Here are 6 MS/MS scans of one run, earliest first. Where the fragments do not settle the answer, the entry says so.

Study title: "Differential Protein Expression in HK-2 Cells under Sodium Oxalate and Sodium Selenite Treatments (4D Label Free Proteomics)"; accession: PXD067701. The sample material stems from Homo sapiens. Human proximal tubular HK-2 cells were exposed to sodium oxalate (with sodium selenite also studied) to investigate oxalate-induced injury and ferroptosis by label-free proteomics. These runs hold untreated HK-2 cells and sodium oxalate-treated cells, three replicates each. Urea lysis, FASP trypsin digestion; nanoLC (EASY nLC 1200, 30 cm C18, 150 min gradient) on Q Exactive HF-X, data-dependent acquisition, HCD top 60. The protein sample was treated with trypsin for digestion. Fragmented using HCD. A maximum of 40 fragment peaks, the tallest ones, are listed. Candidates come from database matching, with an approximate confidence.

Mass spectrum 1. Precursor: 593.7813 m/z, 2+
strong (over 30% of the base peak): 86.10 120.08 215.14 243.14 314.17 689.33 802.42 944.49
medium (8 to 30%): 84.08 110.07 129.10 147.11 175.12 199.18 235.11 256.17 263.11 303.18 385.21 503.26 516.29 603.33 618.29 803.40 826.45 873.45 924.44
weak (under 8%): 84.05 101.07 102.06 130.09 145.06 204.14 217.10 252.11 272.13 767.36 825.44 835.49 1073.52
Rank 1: FDSSFSPNTGK
Certainty: medium, 80%
Runners-up: none of these, very low, 20%
Neutral mass: 1185.548 Da
Annotation: 147.11 = y1 | 204.14 = y2 | 516.29 = y5 | 924.44 = y9 | 263.11 = b2 | 129.10 = y1-H2O | 130.09 = y1-NH3 | 235.11 = a2 | 84.08 = immonium K-NH3 | 120.08 = immonium F

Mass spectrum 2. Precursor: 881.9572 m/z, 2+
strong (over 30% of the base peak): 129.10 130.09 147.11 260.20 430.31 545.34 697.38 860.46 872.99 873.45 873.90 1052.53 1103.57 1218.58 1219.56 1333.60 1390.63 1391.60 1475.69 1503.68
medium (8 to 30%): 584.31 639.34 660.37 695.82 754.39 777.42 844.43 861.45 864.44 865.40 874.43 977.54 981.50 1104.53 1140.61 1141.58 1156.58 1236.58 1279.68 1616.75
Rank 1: RGPC(cam)IIYNEDN(deam)GIIK
Certainty: high, 99%
Modifications: carbamidomethylation on C4 and deamidation on N11; Backbone bonds with an ion: 7 of 14; Neutral mass: 1761.900 Da
Annotation: 147.11 = y1 | 260.20 = y2 | 430.31 = y4 | 545.34 = y5 | 584.31 = b5 | 860.46 = b7 | 1218.58 = b10 | 1333.60 = b11 | 1390.63 = b12 | 695.82 = b12++ | 129.10 = y1-H2O | 130.09 = y1-NH3

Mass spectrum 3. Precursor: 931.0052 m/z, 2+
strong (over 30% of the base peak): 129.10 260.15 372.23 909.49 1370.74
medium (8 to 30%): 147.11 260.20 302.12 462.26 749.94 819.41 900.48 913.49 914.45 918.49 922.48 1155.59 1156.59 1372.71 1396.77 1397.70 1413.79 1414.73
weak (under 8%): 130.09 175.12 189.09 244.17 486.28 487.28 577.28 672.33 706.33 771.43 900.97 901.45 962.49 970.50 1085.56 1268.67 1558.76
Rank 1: STMK(carb)PVQKVLEDSDLK
Certainty: low, 60%
Runners-up: STMKPVQK(carb)VLEDSDLK, very low, 25%
Neutral mass: 1859.996 Da
Annotation for the first candidate: 147.11 = y1 | 260.20 = y2 | 462.26 = y4 | 577.28 = y5 | 706.33 = y6 | 819.41 = y7 | 918.49 = y8 | 1370.74 = y12 | 771.43 = y13++ | 189.09 = b2 | 129.10 = y1-H2O | 130.09 = y1-NH3 | 900.48 = y8-H2O | 901.45 = y8-NH3 | 302.12 = b3-H2O | 922.48 = p-NH3++

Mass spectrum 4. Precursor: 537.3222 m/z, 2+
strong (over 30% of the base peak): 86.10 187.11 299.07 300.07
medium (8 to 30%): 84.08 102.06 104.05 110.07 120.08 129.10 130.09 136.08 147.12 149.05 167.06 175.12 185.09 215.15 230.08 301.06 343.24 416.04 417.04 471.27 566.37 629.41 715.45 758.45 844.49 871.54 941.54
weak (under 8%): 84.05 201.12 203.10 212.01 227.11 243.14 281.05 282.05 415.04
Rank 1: TTLELLEVR
Certainty: medium, 75%
Runners-up: none of these, very low, 25%
Neutral mass: 1072.630 Da
Annotation: 175.12 = y1 | 629.41 = y5 | 758.45 = y6 | 871.54 = y7 | 203.10 = b2 | 185.09 = b2-H2O | 84.05 = immonium E-H2O | 86.10 = immonium L/I | 102.06 = immonium E

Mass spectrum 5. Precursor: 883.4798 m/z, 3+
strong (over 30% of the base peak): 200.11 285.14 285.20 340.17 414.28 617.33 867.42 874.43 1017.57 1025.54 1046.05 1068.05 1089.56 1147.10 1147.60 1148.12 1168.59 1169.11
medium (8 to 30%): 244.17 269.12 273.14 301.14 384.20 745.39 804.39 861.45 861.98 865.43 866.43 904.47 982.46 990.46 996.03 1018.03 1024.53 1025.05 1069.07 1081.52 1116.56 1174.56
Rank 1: AGAISASGPELQGAGHSKLQVTMPGIK(carb)
Certainty: very low, 30%
Runners-up: AGAISASGPELQGAGHSK(carb)LQVTMPGIK, very low, 5%; none of these, medium, 65%
Neutral mass: 2647.418 Da
Annotation for the first candidate: 1046.05 = y20++ | 1089.56 = y21++ | 1168.59 = y23++ | 200.11 = b3 | 1116.56 = y22-NH3++

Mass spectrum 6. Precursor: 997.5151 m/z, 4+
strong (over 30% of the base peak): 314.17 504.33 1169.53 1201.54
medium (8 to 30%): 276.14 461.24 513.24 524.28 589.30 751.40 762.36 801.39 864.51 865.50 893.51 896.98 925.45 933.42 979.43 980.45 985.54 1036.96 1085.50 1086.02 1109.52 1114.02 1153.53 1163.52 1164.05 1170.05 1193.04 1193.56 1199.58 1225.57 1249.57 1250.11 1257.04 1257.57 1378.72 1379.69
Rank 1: TVK(carb)HELLPSVNDITAVGPAHFYATNDHYFSDPFLK
Certainty: very low, 30%
Runners-up: none of these, medium, 70%
Neutral mass: 3986.031 Da
Annotation: 504.33 = y4 | 1036.96 = y17++ | 1085.50 = y18++ | 1114.02 = y19++ | 1249.57 = y22++ | 980.45 = y26+++ | 751.40 = b6 | 864.51 = b7